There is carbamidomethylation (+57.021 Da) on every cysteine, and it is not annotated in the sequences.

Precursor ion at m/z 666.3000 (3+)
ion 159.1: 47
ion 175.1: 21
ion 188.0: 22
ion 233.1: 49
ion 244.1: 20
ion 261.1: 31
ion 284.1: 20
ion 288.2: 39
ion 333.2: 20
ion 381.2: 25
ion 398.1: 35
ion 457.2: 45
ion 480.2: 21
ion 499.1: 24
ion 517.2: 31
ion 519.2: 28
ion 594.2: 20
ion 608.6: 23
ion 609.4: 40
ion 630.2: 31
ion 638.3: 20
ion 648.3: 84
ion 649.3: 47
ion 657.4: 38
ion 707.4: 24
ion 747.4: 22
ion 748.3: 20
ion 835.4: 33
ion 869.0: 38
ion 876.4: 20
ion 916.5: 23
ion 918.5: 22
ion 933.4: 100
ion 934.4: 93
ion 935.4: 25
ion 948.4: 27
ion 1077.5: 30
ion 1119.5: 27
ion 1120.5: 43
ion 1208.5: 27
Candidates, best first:
1) MEGDLNEMEIQLNHAN(-nh3)R: 0.65
2) MEGDLNEMEIQLN(-nh3)HANR: 0.10
3) another sequence or form: 0.25
Localization is not certain.
Peak identities for the leading candidate: {"175.1": "y1", "480.2": "y4", "594.2": "y5", "707.4": "y6", "835.4": "y7", "948.4": "y8", "1077.5": "y9", "1208.5": "y10", "869.0": "y15++", "933.4": "y16++", "261.1": "b2", "233.1": "a2"}

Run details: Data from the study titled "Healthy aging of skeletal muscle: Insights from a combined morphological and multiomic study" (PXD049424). The sample material stems from Homo sapiens. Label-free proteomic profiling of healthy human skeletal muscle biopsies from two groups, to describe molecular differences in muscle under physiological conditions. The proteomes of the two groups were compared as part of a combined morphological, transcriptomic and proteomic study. Recorded for this sample: material: skeletal muscle biopsy; clinical group: healthy (no neuromuscular disorder); extract: whole tissue protein lysate, tryptic digest. The digestion used trypsin. Fragmentation was carried out by HCD, with Orbitrap Fusion Lumos as the instrument. Fragment masses are of low resolution, good to about 0.5 m/z.